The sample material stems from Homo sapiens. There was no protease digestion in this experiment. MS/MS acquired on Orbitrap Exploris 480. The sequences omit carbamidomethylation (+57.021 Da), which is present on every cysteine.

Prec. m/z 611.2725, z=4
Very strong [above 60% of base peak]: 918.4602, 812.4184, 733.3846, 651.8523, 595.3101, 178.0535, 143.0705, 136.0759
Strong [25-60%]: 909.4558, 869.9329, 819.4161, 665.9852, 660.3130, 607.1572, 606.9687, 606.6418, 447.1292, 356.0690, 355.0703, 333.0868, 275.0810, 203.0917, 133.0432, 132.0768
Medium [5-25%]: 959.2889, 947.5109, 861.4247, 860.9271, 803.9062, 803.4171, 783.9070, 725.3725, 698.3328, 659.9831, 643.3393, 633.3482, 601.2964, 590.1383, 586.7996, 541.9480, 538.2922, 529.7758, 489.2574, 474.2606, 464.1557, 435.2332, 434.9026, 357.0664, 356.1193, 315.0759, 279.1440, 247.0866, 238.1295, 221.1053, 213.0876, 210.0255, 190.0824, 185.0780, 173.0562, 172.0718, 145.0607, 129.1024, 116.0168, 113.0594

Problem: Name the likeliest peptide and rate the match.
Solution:
1) DGCNCPDGTYLNQKGECVRKA - near certain, 99%

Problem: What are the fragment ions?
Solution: 133.0432 = C(cam) immonium, 136.0759 = Y immonium, 145.0607 = a2, 173.0562 = b2, 213.0876 = internal-PD, 247.0866 = internal-CN-CO, 275.0810 = internal-CN, 315.0759 = b3-H2O, 333.0868 = b3, 434.9026 = y11+++, 435.2332 = y11+++ isotope, 447.1292 = b4, 474.2606 = y8++, 489.2574 = y12+++, 529.7758 = y9-NH3++, 538.2922 = y9++, 541.9480 = y14+++, 586.7996 = y10-NH3++, 590.1383 = b5-NH3, 595.3101 = y10++, 607.1572 = b5, 633.3482 = y5, 643.3393 = y11-NH3++, 651.8523 = y11++, 665.9852 = y17+++, 733.3846 = y12++, 783.9070 = y13++, 803.4171 = y14-H2O++, 803.9062 = y14-NH3++, 812.4184 = y14++, 819.4161 = y7, 860.9271 = y15-H2O++, 861.4247 = y15-NH3++, 869.9329 = y15++, 909.4558 = y16-H2O++, 918.4602 = y16++, 947.5109 = y8